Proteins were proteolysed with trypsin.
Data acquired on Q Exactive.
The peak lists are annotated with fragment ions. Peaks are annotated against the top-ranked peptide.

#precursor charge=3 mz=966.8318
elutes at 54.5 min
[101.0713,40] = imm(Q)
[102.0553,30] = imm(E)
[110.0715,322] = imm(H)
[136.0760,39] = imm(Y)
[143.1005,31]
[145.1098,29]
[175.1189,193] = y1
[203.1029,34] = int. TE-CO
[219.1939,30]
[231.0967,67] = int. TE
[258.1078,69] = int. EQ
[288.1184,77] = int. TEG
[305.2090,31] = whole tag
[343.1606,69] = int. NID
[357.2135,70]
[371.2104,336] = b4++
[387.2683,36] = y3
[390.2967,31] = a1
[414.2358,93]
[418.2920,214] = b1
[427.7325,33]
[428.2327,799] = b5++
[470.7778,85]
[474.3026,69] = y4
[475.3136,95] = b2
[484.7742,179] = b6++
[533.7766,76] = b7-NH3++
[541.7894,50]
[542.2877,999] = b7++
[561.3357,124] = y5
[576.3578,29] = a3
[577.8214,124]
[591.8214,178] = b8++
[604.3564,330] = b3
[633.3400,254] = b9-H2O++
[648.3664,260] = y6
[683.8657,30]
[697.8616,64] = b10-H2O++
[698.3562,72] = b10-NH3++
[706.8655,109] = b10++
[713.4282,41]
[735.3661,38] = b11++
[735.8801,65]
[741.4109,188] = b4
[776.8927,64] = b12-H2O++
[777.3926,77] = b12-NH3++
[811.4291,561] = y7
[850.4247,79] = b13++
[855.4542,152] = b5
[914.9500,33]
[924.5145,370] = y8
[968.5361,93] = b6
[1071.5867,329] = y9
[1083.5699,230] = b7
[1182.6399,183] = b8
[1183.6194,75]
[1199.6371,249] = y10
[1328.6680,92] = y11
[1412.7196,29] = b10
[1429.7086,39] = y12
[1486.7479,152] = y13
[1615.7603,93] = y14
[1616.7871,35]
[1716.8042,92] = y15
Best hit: (itraq8)-LGEHNIDVTEGTEQFIYSSSVIR
Match probability: 99%
Modified residues: an iTRAQ 8-plex tag on the N-terminus
Calculated monoisotopic mass: 2897.4714 Da
Precursor error: +0.8 ppm
Explained intensity: 91%
Cleavages seen: 21 of 22
From protein: trypsin (A0A219KP13)
Taxon: Ctenopharyngodon idella
Observed mass: 2897.474 Da
Order not fixed by the main ion series: V21-I22